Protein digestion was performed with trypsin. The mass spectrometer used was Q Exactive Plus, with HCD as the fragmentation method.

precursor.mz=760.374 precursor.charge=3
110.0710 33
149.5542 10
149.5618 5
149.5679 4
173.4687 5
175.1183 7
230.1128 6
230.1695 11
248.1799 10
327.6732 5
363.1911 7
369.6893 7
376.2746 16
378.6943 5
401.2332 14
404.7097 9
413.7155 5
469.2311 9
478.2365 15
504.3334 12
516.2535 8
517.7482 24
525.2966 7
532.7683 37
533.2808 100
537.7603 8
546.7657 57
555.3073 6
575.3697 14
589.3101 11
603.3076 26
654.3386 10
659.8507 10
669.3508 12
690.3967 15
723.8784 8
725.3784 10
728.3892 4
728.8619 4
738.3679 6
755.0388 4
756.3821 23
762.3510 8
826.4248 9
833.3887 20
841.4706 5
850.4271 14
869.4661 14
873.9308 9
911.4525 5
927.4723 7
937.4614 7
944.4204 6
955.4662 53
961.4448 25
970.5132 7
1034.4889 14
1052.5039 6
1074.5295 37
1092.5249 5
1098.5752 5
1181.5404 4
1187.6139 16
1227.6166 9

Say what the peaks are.
ion	m/z
y1+ +R	175.1183
y4+ +PNF	533.2808
y6+ +ND	762.3510
y7+ +A	833.3887
y8+ +Q	961.4448
y9+ +L	1074.5295
y10+ +L	1187.6139
b3+ +[+229.1629]-GTH	525.2966
b4+ +E	654.3386
b4++	327.6732
b5+ +A	725.3784
b5++	363.1911
b6+ +T	826.4248
b6++	413.7155
b7+ +E	955.4662
b7++	478.2365
b8+ +H	1092.5249
b8++	546.7657
b9++ +L	603.3076
b10++ +L	659.8507
b11++ +Q	723.8784
b14++ +AND	873.9308
y4-NH3+	516.2535
y8-NH3+	944.4204
b6-H2O++	404.7097
b7-H2O+	937.4614
b7-H2O++	469.2311
a7+	927.4723
immonium H	110.0710
tag ion	230.1695

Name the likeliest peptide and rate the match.
[+229.1629]-GTHEATEHLLQANDPNFR
ID confidence: 90%